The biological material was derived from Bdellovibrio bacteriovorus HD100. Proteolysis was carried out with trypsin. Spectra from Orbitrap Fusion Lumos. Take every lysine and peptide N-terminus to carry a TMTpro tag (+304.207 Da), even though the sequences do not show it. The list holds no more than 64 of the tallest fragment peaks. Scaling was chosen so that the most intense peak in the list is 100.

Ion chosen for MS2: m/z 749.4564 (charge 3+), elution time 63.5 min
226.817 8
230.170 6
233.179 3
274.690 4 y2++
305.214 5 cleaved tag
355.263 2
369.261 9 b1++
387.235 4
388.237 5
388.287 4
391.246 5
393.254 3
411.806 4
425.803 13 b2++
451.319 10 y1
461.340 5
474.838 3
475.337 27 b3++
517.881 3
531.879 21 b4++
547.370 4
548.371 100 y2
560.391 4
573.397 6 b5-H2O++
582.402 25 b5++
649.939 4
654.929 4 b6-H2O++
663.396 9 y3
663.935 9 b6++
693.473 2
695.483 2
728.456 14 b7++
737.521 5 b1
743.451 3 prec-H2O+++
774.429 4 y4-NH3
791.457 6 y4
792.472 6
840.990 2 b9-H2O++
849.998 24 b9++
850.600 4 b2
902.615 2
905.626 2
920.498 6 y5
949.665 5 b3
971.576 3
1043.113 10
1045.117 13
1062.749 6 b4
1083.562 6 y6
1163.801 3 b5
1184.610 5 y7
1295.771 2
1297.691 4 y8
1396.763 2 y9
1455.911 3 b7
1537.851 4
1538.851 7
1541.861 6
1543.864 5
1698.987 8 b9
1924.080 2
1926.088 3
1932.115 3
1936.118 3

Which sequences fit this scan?
KIVLTYEQDPK - 99%